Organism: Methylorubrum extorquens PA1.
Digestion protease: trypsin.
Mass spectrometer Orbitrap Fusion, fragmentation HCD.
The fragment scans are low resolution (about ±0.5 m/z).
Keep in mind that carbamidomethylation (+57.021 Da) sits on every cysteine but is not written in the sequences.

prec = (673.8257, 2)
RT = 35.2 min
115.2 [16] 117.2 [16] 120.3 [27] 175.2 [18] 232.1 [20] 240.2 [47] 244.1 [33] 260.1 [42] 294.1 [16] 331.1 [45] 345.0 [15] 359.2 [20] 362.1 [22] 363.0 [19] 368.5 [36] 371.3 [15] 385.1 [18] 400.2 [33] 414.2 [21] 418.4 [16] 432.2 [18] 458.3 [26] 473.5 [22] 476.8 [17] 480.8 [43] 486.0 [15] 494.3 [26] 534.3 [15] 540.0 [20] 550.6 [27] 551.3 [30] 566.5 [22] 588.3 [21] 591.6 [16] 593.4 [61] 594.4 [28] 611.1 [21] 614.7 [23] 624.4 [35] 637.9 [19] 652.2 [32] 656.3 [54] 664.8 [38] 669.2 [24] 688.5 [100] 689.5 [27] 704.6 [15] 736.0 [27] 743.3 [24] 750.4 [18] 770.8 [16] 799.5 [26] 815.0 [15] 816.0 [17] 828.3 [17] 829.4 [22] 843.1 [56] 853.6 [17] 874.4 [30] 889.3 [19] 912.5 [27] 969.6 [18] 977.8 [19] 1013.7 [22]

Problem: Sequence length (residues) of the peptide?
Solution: Peptide length = 12 residues.

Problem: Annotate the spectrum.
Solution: y2+ +M(+15.99)K = 294.1; y4+ +LS = 494.3; y6+ +PP = 688.5; y6++ = 345.0; y8++ +EQ = 473.5; y11++ +CAA = 624.4; b2+ +VC = 260.1; b3+ +A = 331.1; a2+ = 232.1; prec-H2O++ = 664.8; y6+ M+1 = 689.5

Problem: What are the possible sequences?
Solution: VCAAEQPPLSM(+15.99)K
Assignment confidence: 99%

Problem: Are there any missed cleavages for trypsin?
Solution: No site was missed.

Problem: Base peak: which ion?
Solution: m/z 688.5 is identified as y6+, representing the last 6 residues (PPLSMK), charge 1+.

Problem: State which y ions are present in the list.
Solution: y2, y4, y6, y8 and y11.